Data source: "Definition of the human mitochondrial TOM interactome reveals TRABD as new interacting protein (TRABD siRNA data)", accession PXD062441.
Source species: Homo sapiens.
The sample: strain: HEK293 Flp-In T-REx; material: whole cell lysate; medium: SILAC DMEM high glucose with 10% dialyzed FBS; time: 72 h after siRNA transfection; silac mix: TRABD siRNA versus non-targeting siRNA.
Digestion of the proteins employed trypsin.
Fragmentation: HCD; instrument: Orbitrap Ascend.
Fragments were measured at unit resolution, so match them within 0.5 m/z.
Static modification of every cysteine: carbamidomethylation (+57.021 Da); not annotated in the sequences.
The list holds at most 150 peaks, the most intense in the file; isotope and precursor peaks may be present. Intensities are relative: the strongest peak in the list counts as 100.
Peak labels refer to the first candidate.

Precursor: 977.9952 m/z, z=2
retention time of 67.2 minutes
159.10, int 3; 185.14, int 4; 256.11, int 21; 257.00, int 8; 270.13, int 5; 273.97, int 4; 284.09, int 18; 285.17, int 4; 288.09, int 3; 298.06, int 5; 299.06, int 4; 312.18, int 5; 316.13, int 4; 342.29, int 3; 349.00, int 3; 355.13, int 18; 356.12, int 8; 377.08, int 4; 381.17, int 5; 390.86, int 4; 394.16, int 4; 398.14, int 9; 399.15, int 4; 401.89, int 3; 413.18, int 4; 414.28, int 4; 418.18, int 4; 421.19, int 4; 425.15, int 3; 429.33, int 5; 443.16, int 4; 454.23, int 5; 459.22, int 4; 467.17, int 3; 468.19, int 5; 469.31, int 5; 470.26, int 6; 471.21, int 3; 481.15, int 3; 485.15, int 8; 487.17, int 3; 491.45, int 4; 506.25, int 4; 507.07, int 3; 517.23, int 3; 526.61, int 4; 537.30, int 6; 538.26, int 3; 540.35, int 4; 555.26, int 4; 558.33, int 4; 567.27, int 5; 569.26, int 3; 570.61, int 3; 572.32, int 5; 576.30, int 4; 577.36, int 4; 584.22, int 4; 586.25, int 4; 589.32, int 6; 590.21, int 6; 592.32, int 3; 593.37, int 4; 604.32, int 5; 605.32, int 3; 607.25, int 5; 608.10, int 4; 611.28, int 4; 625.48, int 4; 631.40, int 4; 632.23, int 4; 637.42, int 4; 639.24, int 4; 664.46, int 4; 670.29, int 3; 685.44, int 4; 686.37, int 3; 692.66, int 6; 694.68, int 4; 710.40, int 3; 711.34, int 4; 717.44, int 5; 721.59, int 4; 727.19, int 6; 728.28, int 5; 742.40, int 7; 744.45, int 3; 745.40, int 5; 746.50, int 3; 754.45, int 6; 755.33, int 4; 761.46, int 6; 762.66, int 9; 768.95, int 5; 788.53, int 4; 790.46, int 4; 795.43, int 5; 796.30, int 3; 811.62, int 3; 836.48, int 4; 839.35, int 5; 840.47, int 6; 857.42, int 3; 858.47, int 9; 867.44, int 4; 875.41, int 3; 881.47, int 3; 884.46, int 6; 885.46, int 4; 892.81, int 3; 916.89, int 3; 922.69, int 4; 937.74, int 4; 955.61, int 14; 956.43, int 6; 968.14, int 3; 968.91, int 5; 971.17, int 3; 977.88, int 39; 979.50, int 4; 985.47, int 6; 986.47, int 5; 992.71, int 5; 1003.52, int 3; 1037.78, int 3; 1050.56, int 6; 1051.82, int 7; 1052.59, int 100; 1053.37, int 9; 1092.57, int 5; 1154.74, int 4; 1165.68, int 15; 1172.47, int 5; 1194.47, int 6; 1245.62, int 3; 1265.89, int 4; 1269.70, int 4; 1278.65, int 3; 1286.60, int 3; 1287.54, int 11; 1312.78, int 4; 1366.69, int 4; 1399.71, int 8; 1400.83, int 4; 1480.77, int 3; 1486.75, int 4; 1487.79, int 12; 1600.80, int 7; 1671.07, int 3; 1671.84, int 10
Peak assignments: y1 185.14, y5 567.27, y6 664.46, y7 761.46, y8 858.47, y9 955.61, y10 1052.59, y11 1165.68, y12 1312.78, y13 1399.71, b3 256.11, b7 790.46, y8-H2O 840.47, a4 414.28, a8 875.41, y9 M+1 956.43, y13 M+1 1400.83
Proposed peptides:
#1 SAPWNSFLPPPPPMPGPR[+10.0083] 99%
Molecular formula: C86[13C]6H133N19[15N]4O22S
Theoretical neutral mass: 1953.9799 Da
Matched intensity: 25%
Backbone bonds with an ion: 11 of 17
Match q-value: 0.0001
Protein: Survival motor neuron protein (SMN1, Q16637)